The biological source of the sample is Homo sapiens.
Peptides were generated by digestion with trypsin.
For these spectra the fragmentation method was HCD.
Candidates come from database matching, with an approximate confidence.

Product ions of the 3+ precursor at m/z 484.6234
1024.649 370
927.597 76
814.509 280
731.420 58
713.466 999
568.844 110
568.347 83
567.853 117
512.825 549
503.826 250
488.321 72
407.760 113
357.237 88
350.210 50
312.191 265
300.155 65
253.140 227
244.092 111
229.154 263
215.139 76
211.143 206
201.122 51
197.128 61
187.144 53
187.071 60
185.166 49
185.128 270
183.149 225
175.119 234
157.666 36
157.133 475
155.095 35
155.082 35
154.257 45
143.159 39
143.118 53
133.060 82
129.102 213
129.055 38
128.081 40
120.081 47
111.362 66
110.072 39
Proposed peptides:
  LADQPLTPKSILR - secure
Formula: C65H114N18O19; Theoretical neutral mass: 1450.8508 Da; Error: -1.6 ppm; Explained intensity: 79%; Protein: Ubiquitin-like protein 7 (UBL7, Q96S82); Position in protein: 12-24; Measured neutral mass: 1450.848 Da; Order not shown by the fragments: L1-A2, P8-K9, S10-L12
Explained peaks:
157.133  a2
175.119  y1
183.149  internal PL-CO
185.128  b2
187.071  internal AD
187.144  internal LT-CO
197.128  internal LT-H2O
201.122  internal SI
211.143  internal PL
215.139  internal LT
244.092  internal DQ
300.155  b3
312.191  internal PLT
357.237  y6++
407.760  y7++
488.321  y4
503.826  y9-H2O++
512.825  y9++
567.853  y10-H2O++
568.347  y10-NH3++
568.844  y10-NH3++ iso1
713.466  y6
814.509  y7
927.597  y8
1024.649  y9